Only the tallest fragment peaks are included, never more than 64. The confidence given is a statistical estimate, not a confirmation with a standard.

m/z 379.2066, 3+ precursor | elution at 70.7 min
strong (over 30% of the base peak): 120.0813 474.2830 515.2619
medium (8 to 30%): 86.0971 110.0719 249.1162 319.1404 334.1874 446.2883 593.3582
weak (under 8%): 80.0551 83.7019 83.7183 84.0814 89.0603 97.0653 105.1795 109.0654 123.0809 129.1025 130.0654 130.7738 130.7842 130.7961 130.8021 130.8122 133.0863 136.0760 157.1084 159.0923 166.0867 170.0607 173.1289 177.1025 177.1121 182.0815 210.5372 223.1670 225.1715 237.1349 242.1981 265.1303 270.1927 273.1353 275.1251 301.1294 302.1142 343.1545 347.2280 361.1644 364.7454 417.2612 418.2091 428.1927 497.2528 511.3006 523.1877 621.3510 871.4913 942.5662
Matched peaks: 182.08 y1 +Y, 319.14 y2 +H, 418.21 y3 +V, 515.26 y4 +P, 270.19 b2 +RI, 417.26 b3 +F, 474.28 b4 +G, 621.35 b5 +F, 301.13 y2-H2O, 497.25 y4-H2O, 242.20 a2, 446.29 a4, 593.36 a5, 237.13 internal VH, 334.19 internal PVH, 86.10 immonium L/I, 110.07 immonium H, 120.08 immonium F, 136.08 immonium Y
First choice: RIFGFPVHY (almost certain)
Modified residues: none
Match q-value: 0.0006
Neutral mass: 1134.598 Da
Order taken from the database: R1-I2

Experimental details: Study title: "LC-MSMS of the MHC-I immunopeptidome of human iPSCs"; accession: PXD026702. This one is from Homo sapiens. Conditions of this sample: strain: Fibro-iPSC; material: cells; treatment: interferon gamma; dose: 40 ng/mL; time: 72 hours; extract: MHC class I immunoprecipitation (W6/32). These are peptides measured without any protease digest. Source instrument: Q Exactive HF.